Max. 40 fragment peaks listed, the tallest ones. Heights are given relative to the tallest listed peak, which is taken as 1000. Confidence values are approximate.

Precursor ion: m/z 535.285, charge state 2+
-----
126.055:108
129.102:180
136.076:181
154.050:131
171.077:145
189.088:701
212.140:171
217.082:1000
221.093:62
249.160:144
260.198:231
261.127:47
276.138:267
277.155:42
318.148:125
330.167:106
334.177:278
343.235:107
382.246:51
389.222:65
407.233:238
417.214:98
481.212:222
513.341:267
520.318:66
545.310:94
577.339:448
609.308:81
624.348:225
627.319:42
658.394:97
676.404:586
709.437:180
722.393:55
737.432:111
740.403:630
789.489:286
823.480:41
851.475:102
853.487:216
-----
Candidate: SEIYGLM[Oxidation]KI
Certainty: firm, 99%
Alternative assignments: none close
Mods: oxidation on M7
Matched intensity: 77%
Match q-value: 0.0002
Measured neutral mass: 1068.555 Da
Residues whose order the peaks leave open: S1-E2, K8-I9
Labelled peaks:
mz,ion
136.076,imm. Y
189.088,a2
217.082,b2
221.093,int YG
249.160,int IY-CO
260.198,y2
261.127,int LM[Oxidation]
276.138,int M[Oxidation]K
277.155,int IY
318.148,int GLM[Oxidation]
330.167,b3
334.177,int IYG
343.235,y3-CH4SO
389.222,y3-H2O
407.233,y3
481.212,int YGLM[Oxidation]
513.341,y5-CH4SO
520.318,y4
577.339,y5
676.404,y6-CH4SO
740.403,y6
789.489,y7-CH4SO
853.487,y7

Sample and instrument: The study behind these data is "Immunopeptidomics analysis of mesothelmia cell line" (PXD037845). The sample is from Homo sapiens. Keep in mind that nobody digested this sample with a protease before measuring it. Acquired on Orbitrap Fusion.